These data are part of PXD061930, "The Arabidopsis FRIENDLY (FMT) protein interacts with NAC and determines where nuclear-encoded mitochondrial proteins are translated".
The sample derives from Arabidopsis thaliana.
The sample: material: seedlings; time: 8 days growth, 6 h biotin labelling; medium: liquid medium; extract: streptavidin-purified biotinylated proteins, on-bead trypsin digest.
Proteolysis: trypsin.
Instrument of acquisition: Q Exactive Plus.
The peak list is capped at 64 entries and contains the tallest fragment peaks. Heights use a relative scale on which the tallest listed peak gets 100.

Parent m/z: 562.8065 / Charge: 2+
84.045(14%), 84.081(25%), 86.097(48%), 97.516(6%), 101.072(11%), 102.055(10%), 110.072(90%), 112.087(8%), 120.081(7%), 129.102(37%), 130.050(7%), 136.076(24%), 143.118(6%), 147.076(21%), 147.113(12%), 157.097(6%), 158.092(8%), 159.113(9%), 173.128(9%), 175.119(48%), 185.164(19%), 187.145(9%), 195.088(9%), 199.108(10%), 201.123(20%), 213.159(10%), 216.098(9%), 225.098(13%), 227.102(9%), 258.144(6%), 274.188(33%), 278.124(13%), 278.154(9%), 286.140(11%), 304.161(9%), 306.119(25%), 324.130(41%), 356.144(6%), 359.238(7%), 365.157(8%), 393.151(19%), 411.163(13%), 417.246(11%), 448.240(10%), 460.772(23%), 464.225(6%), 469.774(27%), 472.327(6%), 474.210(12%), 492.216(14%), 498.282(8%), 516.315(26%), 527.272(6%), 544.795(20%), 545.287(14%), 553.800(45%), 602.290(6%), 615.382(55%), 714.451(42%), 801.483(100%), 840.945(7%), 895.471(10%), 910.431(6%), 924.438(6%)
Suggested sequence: EGHSVVVLER
Chance of being right: 0.99
PTMs: none | Molecular formula: C48H81N15O16 | Theoretical neutral mass: 1123.5986 Da | Matched intensity: 63% | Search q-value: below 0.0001 | Measured neutral mass: 1123.598 Da
Annotated peaks: imm. E-H2O (84.05); imm. L/I (86.10); a1 (102.06); imm. H (110.07); imm. R-NH3 (112.09); y1-NH3 (158.09); y1 (175.12); int(VL-CO) (185.16); int(GH) (195.09); int(VL) (213.16); int(HS) (225.10); y2 (304.16); b3-H2O (306.12); b3 (324.13); b4-H2O (393.15); b4 (411.16); y3 (417.25); y8-H2O²⁺ (460.77); y8²⁺ (469.77); b5-H2O (492.22); y9²⁺ (498.28); y4 (516.32); precursor-H2O²⁺ (553.80); y5 (615.38); y6 (714.45); y7 (801.48)